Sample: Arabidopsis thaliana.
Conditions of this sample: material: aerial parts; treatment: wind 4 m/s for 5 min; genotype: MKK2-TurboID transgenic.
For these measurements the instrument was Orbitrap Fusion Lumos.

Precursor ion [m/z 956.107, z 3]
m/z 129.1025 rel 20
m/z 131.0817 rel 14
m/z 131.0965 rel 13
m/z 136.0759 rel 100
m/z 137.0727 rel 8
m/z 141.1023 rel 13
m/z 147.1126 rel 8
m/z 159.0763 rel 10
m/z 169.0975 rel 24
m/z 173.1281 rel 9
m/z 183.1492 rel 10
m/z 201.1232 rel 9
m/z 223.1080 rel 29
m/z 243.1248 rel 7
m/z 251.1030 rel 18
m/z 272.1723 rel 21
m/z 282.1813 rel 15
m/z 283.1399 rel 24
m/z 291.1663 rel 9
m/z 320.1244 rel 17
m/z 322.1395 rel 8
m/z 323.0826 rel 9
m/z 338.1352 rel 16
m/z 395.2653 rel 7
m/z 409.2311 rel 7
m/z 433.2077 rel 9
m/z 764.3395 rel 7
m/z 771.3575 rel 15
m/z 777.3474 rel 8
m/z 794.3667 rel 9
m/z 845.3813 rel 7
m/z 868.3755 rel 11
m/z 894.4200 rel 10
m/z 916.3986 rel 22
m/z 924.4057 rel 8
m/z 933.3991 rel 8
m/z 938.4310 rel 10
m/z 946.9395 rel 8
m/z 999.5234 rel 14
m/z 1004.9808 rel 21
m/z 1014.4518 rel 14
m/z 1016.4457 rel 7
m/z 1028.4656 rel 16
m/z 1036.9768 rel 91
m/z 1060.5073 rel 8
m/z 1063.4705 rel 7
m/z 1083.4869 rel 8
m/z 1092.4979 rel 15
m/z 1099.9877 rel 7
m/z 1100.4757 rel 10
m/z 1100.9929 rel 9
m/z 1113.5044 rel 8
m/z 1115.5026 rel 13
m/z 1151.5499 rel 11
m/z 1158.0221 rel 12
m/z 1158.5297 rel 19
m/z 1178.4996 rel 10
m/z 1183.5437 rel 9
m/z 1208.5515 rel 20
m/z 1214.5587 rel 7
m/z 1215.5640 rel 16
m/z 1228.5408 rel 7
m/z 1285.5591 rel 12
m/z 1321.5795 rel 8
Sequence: SYSLTNQPTSFLNQGDVQDSQM[Oxidation]HPR
Match probability: 99%
Chemical formula: C120H184N36O44S | Calculated monoisotopic mass: 2865.2988 Da | Intensity explained: 56%
Peak identities:
136.0759  imm Y
1036.9768  y18++
223.1080  a2
272.1723  y2
1004.9808  y18-CH4SO++
1208.5515  y21++
1158.5297  y20++ M+1
251.1030  b2
320.1244  b3-H2O
338.1352  b3
1028.4656  y18-NH3++
771.3575  y6
1092.4979  y19-NH3++
1014.4518  y8
1285.5591  y11
1158.0221  y20++
868.3755  y7-H2O
173.1281  internal-SL-CO
433.2077  b4-H2O
794.3667  b7
201.1232  internal-SL
1113.5044  y9
777.3474  b7-NH3
764.3395  y13++
409.2311  y3
1228.5408  y10